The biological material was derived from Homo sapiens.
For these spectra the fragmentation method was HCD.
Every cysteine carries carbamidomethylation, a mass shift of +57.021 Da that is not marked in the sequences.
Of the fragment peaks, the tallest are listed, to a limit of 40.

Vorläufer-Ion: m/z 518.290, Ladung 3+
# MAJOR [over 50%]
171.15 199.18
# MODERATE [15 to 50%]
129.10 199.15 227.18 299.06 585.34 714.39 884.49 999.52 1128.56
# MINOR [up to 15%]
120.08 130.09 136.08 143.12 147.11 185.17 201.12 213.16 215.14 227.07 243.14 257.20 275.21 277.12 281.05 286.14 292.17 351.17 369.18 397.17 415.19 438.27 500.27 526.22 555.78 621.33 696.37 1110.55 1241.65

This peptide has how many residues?
The peptide is 13 residues long.

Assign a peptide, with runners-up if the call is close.
VVLLEDGIEFYKK
Estimated probability: 0.90

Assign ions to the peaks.
120.08 imm F | 129.10 y1-18 | 130.09 y1-17 | 136.08 imm Y | 147.11 y1 | 171.15 a2 | 185.17 internal VL-28 | 199.15 b2 | 199.18 internal LL-28 | 213.16 internal VL | 215.14 internal LE-28 | 227.18 internal LL | 243.14 internal LE | 257.20 y2-18 | 275.21 y2 | 277.12 internal EF | 286.14 internal DGI | 292.17 internal YK | 415.19 internal LEDG | 438.27 y3 | 500.27 y8^2+ | 555.78 y9-18^2+ | 585.34 y4 | 621.33 y10^2+ | 696.37 y5-18 | 714.39 y5 | 884.49 y7 | 999.52 y8 | 1110.55 y9-18 | 1128.56 y9 | 1241.65 y10

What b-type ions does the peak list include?
b2.

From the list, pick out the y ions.
y1, y2, y3, y4, y5, y7, y8, y9 and y10.

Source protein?
Pleckstrin (PLEK, P08567), residues 26 to 38.

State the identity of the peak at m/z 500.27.
m/z 500.27 is y8^2+: the last 8 residues (DGIEFYKK), charge 2+.